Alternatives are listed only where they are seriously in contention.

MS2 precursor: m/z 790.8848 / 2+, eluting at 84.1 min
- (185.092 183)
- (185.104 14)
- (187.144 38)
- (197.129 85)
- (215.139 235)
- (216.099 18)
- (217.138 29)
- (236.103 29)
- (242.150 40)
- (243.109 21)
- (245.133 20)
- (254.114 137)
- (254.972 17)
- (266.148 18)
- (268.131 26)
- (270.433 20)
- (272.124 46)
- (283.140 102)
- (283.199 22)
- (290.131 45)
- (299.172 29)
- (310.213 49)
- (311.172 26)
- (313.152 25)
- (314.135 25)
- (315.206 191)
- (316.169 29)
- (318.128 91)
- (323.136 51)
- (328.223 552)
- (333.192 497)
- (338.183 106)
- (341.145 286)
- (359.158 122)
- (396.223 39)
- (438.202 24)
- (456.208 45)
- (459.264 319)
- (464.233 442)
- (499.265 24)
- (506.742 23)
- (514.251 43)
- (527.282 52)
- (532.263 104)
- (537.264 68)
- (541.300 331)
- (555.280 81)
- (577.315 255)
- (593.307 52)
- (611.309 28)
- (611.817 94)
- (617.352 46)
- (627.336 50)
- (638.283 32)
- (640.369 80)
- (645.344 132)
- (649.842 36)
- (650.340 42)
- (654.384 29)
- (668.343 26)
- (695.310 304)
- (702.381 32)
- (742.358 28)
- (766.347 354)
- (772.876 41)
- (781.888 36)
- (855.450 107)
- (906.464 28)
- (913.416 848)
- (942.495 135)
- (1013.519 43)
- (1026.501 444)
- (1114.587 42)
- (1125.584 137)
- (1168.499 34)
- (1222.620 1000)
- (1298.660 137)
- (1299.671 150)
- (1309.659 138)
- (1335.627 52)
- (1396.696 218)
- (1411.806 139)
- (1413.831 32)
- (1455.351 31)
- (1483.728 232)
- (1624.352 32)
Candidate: PSSSPVIFAGGQDRY
Estimated probability: 99%
Modifications: none
Elemental formula: C70H105N19O23
Monoisotopic mass: 1579.7631 Da
Precursor mass error: -5.1 ppm
Explained intensity: 50%
Bonds covered: 11 of 14
Protein's organism: Homo sapiens
Observed mass: 1579.755 Da
Peak assignments: b2 185.09; PV internal 197.13; GGQ internal 243.11; b3-18 254.11; b3 272.12; PVI internal 310.21; y2 338.18; b4-18 341.15; b4 359.16; b5-18 438.20; b5 456.21; a6 527.28; b6-18 537.26; b6 555.28; y11^2+ 611.82; y5 638.28; b7-18 650.34; y6 695.31; y14^2+ 742.36; y7 766.35; prec-18^2+ 781.89; y8 913.42; y9 1026.50; y10 1125.58; y11 1222.62; y12 1309.66; y13 1396.70; y14 1483.73

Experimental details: Biological source: Homo sapiens. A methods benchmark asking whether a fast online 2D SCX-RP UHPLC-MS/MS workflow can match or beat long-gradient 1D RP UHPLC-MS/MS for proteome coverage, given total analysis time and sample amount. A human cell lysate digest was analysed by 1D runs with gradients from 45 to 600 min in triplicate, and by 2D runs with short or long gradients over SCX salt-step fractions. The sample: run type: fraction series; material: cell lysate tryptic digest; method: 2D SCX-RP UHPLC-MS/MS, long gradients; fraction: SCX 20 mM salt step. How were the ions fragmented? By HCD.